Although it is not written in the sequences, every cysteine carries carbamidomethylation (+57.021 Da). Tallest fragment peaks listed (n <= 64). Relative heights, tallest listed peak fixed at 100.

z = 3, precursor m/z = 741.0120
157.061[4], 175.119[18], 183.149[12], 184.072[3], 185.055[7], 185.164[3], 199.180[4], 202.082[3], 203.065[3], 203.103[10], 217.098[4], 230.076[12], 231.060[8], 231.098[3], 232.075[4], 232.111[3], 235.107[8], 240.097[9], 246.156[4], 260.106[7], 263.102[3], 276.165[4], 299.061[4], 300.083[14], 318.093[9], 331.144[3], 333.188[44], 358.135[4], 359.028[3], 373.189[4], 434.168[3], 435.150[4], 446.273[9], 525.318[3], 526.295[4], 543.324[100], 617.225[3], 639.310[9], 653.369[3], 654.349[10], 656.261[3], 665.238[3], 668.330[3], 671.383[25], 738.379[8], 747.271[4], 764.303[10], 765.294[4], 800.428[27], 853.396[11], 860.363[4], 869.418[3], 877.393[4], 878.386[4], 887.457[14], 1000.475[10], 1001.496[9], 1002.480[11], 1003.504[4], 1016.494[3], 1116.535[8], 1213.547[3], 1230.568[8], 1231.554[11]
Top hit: FDGNACVLLN(deam)N(deam)NSEQPIGTR 0.45; FDGNACVLLN(deam)NN(deam)SEQPIGTR 0.40; FDGNACVLLNNN(deam)SEQPIGTR selected as M+1 0.05
Protein match: Large ribosomal subunit protein uL14 (rplN, P0ADY5)
Residues: 79-98
Species: Escherichia coli
Precursor neutral mass: 2220.014 Da
Annotation for the first candidate:
- y5, 543.324
- y3, 333.188
- y7, 800.428
- y6, 671.383
- y1, 175.119
- y8, 887.457
- internal N(deam)N, 230.076
- y11, 1231.554
- y6-NH3, 654.349
- b7, 764.303
- y4, 446.273
- y9, 1001.496
- internal N(deam)N(deam), 231.060
- y10, 1116.535
- a2, 235.107
- internal CV, 260.106
- internal DGNA, 358.135
- b7-NH3, 747.271
- y5-NH3, 526.295
- b8, 877.393
- internal CVL, 373.189
- b8-NH3, 860.363
- internal AC, 232.075
- y2, 276.165
- y11-H2O, 1213.547
- internal N(deam)N(deam)-CO, 203.065
- b2, 263.102
- b6, 665.238
- internal NS, 202.082
- y5-H2O, 525.318
- y6-H2O, 653.369
- internal ACV, 331.144
- internal CV-CO, 232.111
- internal NS-H2O, 184.072
- b4, 434.168

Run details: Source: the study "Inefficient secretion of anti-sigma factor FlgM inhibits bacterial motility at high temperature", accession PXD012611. This one is from Escherichia coli. Experimental condition: run type: fraction series; material: cells; pool: peptides of all growth temperatures (37°C and 42°C); extract: high pH reversed-phase peptide fraction. The protease used was trypsin. Instrument = Q Exactive.